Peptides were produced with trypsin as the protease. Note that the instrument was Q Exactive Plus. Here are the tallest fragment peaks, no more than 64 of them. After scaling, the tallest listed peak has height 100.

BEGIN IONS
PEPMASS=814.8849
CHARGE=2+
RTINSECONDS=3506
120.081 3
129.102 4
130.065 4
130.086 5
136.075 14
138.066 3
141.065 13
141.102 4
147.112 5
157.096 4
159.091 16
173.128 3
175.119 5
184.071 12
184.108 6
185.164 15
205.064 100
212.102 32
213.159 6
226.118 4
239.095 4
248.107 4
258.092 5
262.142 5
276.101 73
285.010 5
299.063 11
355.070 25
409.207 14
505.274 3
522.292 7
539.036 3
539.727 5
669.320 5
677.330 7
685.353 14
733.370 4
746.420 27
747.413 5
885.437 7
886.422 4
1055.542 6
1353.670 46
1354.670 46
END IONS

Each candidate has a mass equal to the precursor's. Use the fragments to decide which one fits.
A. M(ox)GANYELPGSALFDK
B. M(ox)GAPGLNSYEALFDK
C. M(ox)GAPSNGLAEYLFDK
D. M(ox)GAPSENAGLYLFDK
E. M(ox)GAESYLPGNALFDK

M(ox)GAPSNGLAEYLFDK, candidate C. Ion matches (b and y): 8 for A, 9 for B, 11 for C, 9 for D and 8 for E.

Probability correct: 99%
Peak assignments: 120.081 = imm F, 129.102 = y1-18, 130.086 = y1-17, 136.075 = imm Y, 141.065 = b2-64, 147.112 = y1, 205.064 = b2, 212.102 = b3-64, 226.118 = internal-GAP, 248.107 = a3, 258.092 = b3-18, 262.142 = y2, 276.101 = b3, 409.207 = y3, 522.292 = y4, 677.330 = y12(2+), 685.353 = y5, 885.437 = y7, 1055.542 = y9, 1353.670 = y12, 1354.670 = y12 iso1